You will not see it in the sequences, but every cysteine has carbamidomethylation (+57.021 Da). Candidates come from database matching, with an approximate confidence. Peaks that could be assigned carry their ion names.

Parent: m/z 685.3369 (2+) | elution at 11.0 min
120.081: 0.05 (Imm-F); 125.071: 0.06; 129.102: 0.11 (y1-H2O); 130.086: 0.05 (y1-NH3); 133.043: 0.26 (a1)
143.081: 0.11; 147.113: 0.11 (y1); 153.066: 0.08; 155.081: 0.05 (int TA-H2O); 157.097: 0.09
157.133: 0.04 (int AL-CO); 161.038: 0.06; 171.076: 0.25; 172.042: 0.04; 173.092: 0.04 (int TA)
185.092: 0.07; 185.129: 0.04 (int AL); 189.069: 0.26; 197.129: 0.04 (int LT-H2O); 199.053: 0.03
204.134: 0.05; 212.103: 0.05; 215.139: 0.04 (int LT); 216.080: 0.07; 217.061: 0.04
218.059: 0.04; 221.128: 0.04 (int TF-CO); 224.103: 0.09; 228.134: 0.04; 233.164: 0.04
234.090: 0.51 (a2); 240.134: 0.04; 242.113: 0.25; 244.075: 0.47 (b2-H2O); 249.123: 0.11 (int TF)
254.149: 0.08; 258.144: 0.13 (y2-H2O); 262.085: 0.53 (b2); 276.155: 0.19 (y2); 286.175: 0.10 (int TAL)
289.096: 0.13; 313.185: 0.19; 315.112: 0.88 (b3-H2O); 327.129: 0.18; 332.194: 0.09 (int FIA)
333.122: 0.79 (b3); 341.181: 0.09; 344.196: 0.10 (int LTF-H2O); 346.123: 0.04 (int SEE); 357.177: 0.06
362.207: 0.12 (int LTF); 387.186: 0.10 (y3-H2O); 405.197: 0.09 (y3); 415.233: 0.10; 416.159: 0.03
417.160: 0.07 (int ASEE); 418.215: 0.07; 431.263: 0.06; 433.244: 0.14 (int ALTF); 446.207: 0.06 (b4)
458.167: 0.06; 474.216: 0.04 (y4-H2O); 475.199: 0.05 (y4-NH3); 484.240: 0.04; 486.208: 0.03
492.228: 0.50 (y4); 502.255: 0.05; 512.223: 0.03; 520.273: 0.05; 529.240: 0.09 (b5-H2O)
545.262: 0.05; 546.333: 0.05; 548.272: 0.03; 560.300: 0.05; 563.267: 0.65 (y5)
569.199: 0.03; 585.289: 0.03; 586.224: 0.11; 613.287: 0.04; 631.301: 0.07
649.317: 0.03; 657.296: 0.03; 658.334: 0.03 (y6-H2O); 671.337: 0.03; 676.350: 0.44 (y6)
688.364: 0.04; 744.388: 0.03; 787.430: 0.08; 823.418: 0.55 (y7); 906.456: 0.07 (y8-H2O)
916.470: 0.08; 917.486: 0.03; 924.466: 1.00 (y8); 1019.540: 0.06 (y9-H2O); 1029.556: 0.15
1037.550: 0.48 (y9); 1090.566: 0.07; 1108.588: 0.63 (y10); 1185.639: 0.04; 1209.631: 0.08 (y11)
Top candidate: CTALTFIASEEK (99%)
Modified residues: only the fixed ones
Error: -0.2 ppm
Bond coverage: 11 of 11
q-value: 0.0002
Precursor neutral mass: 1368.659 Da
Order not fixed by the main ion series: none

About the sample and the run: Cell line proteomes, deep-scale with peptide fractionation; LC-MS/MS on an Orbitrap Fusion Lumos; reanalysed with MaxQuant. Enzyme: trypsin. MS/MS acquired on Orbitrap Fusion Lumos.